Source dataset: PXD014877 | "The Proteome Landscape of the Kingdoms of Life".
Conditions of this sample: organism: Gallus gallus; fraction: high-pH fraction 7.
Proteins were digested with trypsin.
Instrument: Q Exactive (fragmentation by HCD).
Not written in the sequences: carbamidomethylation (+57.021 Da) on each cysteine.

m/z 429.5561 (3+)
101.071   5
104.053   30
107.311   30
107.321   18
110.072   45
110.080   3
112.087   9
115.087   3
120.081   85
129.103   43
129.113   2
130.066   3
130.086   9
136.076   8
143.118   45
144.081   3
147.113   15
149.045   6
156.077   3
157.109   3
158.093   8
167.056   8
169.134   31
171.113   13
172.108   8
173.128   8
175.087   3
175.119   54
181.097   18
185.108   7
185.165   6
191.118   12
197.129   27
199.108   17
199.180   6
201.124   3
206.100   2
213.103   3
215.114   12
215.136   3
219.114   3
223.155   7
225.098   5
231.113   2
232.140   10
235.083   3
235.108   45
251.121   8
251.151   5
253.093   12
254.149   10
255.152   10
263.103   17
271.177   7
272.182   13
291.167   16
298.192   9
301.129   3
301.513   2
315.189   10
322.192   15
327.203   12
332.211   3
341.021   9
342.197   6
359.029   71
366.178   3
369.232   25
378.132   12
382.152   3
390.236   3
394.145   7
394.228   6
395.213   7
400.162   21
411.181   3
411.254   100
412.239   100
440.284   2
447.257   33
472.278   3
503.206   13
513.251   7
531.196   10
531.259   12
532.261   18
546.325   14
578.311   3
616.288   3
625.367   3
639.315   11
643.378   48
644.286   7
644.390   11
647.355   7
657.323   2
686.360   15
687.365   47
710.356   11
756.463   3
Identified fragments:
Imm-F	120.081
y7+	643.378
Imm-H	110.072
y1-H2O+	129.103
y5+	447.257
Imm-M	104.053
int. FDH	400.162
y3+	291.167
y1+	147.113
y7++	322.192
y6+	546.325
a4+	503.206
b4+	531.196
int. PVG	254.149
y1-NH3+	130.086
a2+	251.121
b5+	644.286
b3+	394.145
y8+	756.463
a5+	616.288
y7-H2O+	625.367
int. DHI	366.178
y11++	578.311
y4+	390.236
Best hit: MFDHIPVGVGSK
Confidence: 99%
Other candidates: n/a
Molecular formula: C58H91N15O16S | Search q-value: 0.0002 | Stretches of unproven order: F2-D3, G10-S11